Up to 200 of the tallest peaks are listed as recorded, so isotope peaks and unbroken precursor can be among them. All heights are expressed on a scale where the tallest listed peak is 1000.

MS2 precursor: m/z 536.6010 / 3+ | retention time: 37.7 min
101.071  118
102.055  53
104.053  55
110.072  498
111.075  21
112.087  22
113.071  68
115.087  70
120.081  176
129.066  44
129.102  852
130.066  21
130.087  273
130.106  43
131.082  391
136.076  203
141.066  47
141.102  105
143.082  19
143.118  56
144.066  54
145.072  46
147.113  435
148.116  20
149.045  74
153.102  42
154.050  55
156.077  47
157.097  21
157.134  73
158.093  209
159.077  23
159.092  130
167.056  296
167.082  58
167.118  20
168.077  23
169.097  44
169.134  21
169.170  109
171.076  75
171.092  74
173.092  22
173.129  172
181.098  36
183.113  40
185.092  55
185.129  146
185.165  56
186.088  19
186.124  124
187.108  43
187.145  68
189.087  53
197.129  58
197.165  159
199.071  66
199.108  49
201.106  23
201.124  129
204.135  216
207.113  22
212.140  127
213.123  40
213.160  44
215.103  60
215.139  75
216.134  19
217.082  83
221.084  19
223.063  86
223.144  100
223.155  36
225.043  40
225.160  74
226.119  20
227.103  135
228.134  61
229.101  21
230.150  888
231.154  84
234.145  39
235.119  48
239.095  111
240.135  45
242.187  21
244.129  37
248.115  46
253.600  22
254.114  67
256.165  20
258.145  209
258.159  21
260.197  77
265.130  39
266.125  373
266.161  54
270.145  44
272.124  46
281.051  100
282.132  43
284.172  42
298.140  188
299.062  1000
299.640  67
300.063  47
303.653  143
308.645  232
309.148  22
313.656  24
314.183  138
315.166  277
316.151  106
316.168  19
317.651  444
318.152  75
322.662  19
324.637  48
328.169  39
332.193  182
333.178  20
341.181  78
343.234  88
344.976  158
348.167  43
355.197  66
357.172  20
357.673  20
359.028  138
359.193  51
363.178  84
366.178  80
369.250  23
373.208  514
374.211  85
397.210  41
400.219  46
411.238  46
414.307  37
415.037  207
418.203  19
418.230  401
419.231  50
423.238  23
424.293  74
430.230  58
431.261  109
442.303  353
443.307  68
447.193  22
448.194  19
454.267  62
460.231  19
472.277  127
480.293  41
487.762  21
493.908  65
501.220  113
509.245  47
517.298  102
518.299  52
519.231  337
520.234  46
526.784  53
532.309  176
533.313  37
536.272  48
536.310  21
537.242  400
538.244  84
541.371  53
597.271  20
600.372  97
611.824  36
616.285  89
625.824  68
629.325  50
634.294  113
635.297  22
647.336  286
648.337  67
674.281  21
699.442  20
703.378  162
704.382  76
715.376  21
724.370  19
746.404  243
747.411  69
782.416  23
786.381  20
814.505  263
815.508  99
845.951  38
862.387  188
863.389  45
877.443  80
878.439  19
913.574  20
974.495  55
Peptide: AGHPSSPPMVDTVQGK
P(correct): 99%
Mods: none
Chemical formula: C68H110N20O23S
Precursor mass error: +2.4 ppm
Bonds covered: 12 of 15
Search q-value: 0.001
Organism: Mus musculus
Stretches of unproven order: A1-G2, S5-P7
Marked peaks:
129.102  y1-H2O
110.072  immonium H
317.651  b7 2+
147.113  y1
266.125  b3
519.231  b6-H2O
647.336  y6
315.166  y3-NH3
130.087  y1-NH3
746.404  y7
308.645  b7-H2O 2+
204.135  y2
258.145  y5-NH3 2+
862.387  b9
298.140  int(VDT-H2O)
332.193  y3
532.309  y5
314.183  y3-H2O
186.124  y2-H2O
101.071  a2
634.294  b7
431.261  y4
316.151  int(VDT)
616.285  b7-H2O
363.178  b4
366.178  b8 2+
877.443  y8
318.152  b7 2+ isotope
747.411  y7 isotope
648.337  y6 isotope
254.114  int(PSS-H2O)
974.495  y9
104.053  immonium M
629.325  y6-H2O
248.115  b3-H2O
520.234  b6-H2O isotope
272.124  int(PSS)
863.389  b9 isotope
129.066  b2
187.108  y2-NH3
130.106  y1-H2O isotope
328.169  int(PMV)
533.313  y5 isotope
309.148  b7-H2O 2+ isotope
635.297  b7 isotope
447.193  int(MVDT)
111.075  immonium H isotope
357.172  b8-H2O 2+
148.116  y1 isotope
597.271  int(PSSPPM)
216.134  y4 2+
878.439  y8 isotope
316.168  y3-NH3 isotope

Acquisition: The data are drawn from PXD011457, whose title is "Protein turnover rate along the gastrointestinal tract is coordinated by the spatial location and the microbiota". Sample from Mus musculus. Recorded for this sample: fraction: SAX fraction pH 11. Enzymatic digestion was performed using trypsin. MS2 fragmentation method: HCD.